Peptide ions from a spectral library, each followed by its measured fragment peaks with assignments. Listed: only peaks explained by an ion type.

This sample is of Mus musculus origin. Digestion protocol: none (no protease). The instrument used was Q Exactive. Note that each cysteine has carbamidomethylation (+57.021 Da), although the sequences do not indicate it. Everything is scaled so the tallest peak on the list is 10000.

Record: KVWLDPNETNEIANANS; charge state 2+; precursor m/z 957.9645
> m/z=102.055, I=1396, id=imm E
> m/z=202.081, I=2510, id=y(2)-H2O
> m/z=203.065, I=1985, id=y(2)-NH3
> m/z=220.091, I=3284, id=y(2)
> m/z=228.170, I=695, id=b(2)
> m/z=257.123, I=2107, id=internal ANA
> m/z=274.100, I=1088, id=y(3)-NH3
> m/z=341.144, I=760, id=internal PNE
> m/z=371.164, I=1272, id=internal ANAN
> m/z=388.143, I=1113, id=y(4)-NH3
> m/z=405.172, I=1164, id=y(4)
> m/z=459.181, I=1799, id=y(5)-NH3
> m/z=476.208, I=924, id=y(5)
> m/z=527.333, I=2363, id=b(4)
> m/z=642.358, I=6440, id=b(5)
> m/z=685.275, I=1071, id=internal PNETNE
> m/z=848.426, I=3794, id=b(15)++
> m/z=982.485, I=721, id=b(8)
> m/z=1180.569, I=667, id=b(10)-NH3
> m/z=1326.618, I=10000, id=b(11)
> m/z=1439.719, I=2448, id=b(12)
> m/z=1510.739, I=1953, id=b(13)
Conf.: very high